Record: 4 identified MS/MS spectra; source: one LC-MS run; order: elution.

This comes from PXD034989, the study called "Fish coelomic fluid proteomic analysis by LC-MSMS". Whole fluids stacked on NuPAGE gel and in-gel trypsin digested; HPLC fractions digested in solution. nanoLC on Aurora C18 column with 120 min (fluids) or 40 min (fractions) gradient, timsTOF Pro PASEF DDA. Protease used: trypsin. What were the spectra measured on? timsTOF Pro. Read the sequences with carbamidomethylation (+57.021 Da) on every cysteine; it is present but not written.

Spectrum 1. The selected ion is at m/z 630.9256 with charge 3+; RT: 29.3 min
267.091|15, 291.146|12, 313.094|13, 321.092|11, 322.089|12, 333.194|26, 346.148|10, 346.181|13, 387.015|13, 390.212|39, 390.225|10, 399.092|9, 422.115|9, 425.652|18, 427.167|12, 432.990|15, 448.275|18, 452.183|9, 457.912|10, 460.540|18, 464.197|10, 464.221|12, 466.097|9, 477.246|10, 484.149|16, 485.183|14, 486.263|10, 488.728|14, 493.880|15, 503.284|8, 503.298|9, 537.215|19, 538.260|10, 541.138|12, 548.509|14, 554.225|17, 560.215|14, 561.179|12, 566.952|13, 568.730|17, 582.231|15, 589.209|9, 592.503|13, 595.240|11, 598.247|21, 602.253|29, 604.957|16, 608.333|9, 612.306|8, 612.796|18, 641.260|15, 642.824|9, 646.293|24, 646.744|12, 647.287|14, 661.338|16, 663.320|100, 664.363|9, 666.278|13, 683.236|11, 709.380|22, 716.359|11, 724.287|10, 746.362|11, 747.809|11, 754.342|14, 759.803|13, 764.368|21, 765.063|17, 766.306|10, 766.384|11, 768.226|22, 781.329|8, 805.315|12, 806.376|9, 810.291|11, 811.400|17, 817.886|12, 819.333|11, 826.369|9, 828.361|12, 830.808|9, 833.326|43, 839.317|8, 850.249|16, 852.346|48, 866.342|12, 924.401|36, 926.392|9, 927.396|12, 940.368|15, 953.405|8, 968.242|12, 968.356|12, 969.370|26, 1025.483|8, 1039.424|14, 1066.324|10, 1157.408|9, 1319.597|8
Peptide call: AKDGM[+15.9949]M[+15.9949]WDCTCIGSAR
ID confidence: 90%
Mass error: +1.1 ppm | Explained intensity: 23% | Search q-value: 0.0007 | Order not fixed by the main ion series: A1-W7, S14-R16
Peak labels: y3 = 333.194, y4 = 390.212, internal CTC = 422.115, y5-NH3 = 486.263, y5 = 503.298, y6-NH3 = 646.293, y6 = 663.320, y7-H2O = 746.362, y7 = 764.368, b7 = 852.346, y8 = 924.401, y9 = 1039.424

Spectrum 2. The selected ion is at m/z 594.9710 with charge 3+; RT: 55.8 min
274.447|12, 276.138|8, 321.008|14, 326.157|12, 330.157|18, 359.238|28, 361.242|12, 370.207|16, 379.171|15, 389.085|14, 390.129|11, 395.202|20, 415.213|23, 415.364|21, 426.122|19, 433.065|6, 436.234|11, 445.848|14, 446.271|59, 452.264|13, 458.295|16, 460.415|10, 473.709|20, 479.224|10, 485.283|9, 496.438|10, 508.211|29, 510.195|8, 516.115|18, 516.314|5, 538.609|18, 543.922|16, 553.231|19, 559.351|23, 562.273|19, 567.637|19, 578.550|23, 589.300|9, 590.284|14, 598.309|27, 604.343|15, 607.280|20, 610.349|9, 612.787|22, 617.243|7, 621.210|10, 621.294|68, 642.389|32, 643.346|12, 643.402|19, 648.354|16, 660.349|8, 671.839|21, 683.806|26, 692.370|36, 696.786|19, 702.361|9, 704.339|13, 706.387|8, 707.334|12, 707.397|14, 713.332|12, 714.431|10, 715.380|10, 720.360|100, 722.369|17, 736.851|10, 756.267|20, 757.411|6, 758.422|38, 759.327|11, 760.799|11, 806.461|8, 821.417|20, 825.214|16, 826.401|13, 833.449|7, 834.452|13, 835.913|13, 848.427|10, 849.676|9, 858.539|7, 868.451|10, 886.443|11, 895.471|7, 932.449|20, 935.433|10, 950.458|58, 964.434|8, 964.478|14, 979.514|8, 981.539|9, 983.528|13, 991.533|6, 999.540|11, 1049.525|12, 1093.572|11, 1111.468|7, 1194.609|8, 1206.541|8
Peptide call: IPSHGEVIEDM[+15.9949]LSALR
ID confidence: 99%
Mass error: -3.9 ppm | Explained intensity: 36% | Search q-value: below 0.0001 | Order not fixed by the main ion series: I1-E6, A14-R16
Peak labels: y3 = 359.238, internal PSHG = 379.171, y4 = 446.271, internal PSHGE = 508.211, y5 = 559.351, prec-NH3³⁺ = 589.300, internal PSHGEV = 607.280, b11²⁺ = 612.787, b6 = 621.294, y6-CH4SO = 642.389, a7 = 692.370, b7-H2O = 702.361, y6 = 706.387, b7 = 720.360, y7-CH4SO = 757.411, y7 = 821.417, y15-H2O²⁺ = 826.401, b8 = 833.449, y8-H2O = 932.449, y8 = 950.458, y9-CH4SO = 999.540, b11-H2O = 1206.541

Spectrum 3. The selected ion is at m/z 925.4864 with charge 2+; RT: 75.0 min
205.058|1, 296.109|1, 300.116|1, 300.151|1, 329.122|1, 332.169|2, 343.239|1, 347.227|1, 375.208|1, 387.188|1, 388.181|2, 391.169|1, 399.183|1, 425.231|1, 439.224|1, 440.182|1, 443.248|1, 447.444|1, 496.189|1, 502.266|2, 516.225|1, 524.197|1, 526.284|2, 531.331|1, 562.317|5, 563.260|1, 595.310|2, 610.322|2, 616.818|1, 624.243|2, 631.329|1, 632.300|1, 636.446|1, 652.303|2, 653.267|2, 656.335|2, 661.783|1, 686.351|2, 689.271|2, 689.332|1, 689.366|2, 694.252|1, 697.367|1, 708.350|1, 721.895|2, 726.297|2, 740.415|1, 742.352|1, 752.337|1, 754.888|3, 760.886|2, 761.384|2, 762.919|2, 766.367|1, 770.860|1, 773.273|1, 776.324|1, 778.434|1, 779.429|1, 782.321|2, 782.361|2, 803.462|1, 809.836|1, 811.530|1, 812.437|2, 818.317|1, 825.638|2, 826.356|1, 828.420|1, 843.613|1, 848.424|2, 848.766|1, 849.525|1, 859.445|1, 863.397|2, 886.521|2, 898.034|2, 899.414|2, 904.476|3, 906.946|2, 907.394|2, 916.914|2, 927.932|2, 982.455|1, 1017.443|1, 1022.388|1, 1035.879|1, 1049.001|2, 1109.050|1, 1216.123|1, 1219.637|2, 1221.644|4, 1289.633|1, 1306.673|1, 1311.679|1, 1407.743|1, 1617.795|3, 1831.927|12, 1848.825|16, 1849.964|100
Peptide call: DILTTSPTAM[+15.9949]TITIMPK
ID confidence: 90%
Mass error: +0.3 ppm | Explained intensity: 43% | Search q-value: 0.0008 | Order not fixed by the main ion series: D1-L3, P7-M10, T11-I14, M15-K17
Peak labels: y3 = 375.208, b4-H2O = 425.231, b4 = 443.248, y9-H2O²⁺ = 502.266, b5-H2O = 526.284, y11²⁺ = 610.322, b6 = 631.329, y14²⁺ = 754.888, y7 = 803.462, y16-NH3²⁺ = 859.445, y11 = 1219.637, y12-NH3 = 1289.633, y12 = 1306.673, y13 = 1407.743, prec = 1849.964

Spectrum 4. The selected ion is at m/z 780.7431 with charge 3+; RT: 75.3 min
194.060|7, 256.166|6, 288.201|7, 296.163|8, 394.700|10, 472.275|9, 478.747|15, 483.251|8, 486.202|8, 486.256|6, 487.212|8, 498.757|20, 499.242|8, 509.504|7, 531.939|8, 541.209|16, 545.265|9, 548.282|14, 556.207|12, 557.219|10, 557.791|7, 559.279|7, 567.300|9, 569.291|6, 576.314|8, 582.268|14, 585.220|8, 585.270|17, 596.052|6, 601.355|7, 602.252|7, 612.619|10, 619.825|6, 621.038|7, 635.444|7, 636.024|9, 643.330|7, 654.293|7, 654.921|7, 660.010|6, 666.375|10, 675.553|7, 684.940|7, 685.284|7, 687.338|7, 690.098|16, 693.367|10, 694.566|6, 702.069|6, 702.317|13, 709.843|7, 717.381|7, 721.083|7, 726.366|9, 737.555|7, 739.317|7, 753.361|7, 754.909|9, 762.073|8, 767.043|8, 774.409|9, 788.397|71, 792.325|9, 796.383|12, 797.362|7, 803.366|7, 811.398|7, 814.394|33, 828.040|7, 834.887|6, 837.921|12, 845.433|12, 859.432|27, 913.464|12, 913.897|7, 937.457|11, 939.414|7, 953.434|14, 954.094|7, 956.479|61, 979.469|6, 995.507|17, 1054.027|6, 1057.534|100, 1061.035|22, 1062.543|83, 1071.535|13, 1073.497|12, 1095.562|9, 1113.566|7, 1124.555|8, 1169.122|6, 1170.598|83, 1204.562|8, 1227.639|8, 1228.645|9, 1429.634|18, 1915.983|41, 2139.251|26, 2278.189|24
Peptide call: VLDSADNVVTVGITPAPDCIVGK
ID confidence: 90%
Mass error: +1.4 ppm | Explained intensity: 39% | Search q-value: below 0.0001 | Order not fixed by the main ion series: V1-A5, D6-V8, T10-V11, P17-D18, C19-K23
Peak labels: y7²⁺ = 394.700, y9²⁺ = 478.747, internal PDCI = 486.202, b5 = 486.256, internal PAPDC = 541.209, y5 = 576.314, internal PDCIV = 585.270, internal PAPDCI = 654.293, y15-H2O²⁺ = 754.909, y7 = 788.397, b8-H2O = 796.383, b8-NH3 = 797.362, b8 = 814.394, y8 = 859.432, b9 = 913.464, y9 = 956.479, y10 = 1057.534, b11-H2O = 1095.562, b12 = 1170.598, y12 = 1227.639, y12+i = 1228.645